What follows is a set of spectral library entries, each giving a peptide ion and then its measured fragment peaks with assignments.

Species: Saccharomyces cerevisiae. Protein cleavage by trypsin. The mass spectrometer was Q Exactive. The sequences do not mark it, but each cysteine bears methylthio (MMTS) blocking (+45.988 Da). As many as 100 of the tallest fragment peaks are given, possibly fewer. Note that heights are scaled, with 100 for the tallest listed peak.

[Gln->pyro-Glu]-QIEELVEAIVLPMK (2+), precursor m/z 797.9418
120.081 14
123.080 1
129.102 9 y1-H2O
130.086 7 y1-NH3
136.076 6
147.113 16 y1
153.102 4
175.119 2
183.149 2 internal LP-CO
185.129 2 internal AI
185.164 4 internal LV-CO
187.144 18
197.128 15 a2
198.088 2
201.105 9 internal PM-CO
201.123 4
211.144 4 internal LP
213.159 4 internal LV
215.139 11 internal IE-CO
225.123 18 b2
229.098 9 internal PM
229.120 6
241.082 21 internal EE-H2O
243.134 6 internal IE
247.109 2
254.149 5
259.092 53 internal EE
261.123 3 y2-NH3
278.153 11 y2
284.196 5 internal AIV
294.180 4
300.100 5
300.155 5 internal VEA
308.159 2
311.170 3
314.170 5 internal EAI
326.171 8 a3
342.201 5 internal ELV
354.165 38 b3
357.194 5 y3-H2O
360.223 4
372.176 8 internal IEE
375.206 100 y3
385.200 2
395.229 2
399.169 9
399.218 2
412.219 4
413.240 16 internal LVEA
448.219 2
455.214 6 a4
457.242 3
465.197 5 b4-H2O
470.282 2 y4-H2O
475.249 8
483.208 75 b4
483.741 3
488.289 43 y4
498.238 5
512.308 8
526.322 8
550.284 4
554.295 19
568.303 6
578.280 4 b5-H2O
587.357 16 y5
596.291 41 b5
625.388 5
638.292 2
667.358 2
677.346 2 b6-H2O
689.380 6
691.380 2
695.360 28 b6
700.444 11 y6
709.391 3
727.396 2
771.479 19 y7
804.405 6
805.424 1
824.402 16 b7
840.489 2
891.442 5
895.437 14 b8
900.521 42 y8
910.490 2
923.509 5
941.529 2
969.524 2
978.473 11
999.590 35 y9
1008.526 3 b9
1089.506 2
1100.576 1
1107.513 6
1112.680 8 y10
1165.662 2
1183.652 3
1184.672 2
1206.597 2
Certainty: 0.99

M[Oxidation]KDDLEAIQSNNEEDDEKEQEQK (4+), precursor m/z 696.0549
202.082 6 internal SN
240.133 5
242.149 6 internal IQ
243.107 10
250.118 17
258.144 9 y2-NH3
262.138 41
275.171 8 y2
304.127 35
310.174 6
322.138 38
348.120 6
374.664 5 b6++
375.224 31
378.179 8
392.179 9
402.233 8
407.227 10
410.179 8 b7++
435.223 7
506.195 6 b4
521.312 5
538.284 20
550.247 24
619.270 18 b5
648.411 7
661.315 9 y5
678.345 22
682.322 6
718.371 23
748.315 28 b6
755.352 17 b7-CH4SO
760.813 7 y12++
782.361 7
782.858 22
801.326 7
817.838 8 y13++
819.352 100 b7
839.869 8
840.375 27
861.355 30 y14++
869.438 6
908.367 7
916.875 26 y15-NH3++
918.458 10 y7
921.905 9
925.878 9
932.442 17 b8
1016.509 6
1033.482 8 y8
1148.509 23 y9
1277.571 6 y10
Certainty: 0.99

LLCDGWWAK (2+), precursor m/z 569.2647
84.081 4 Imm-K-NH3
86.097 100 Imm-L/I
86.102 3
110.071 7
120.081 8
129.102 8 y1-H2O
136.076 9
147.112 11 y1
159.091 11 Imm-W
166.061 3
175.118 2
183.149 2
187.144 3
199.180 49 a2
218.149 3 y2
227.175 12 b2
235.090 2
251.150 9
252.156 7
385.837 2
400.935 2
404.227 13 y3
480.137 8
508.126 3
565.142 2
647.331 7 y5
672.350 8
762.360 2 y6
886.485 3
887.476 2
911.348 29 y7
1024.437 3 y8
Certainty: 0.99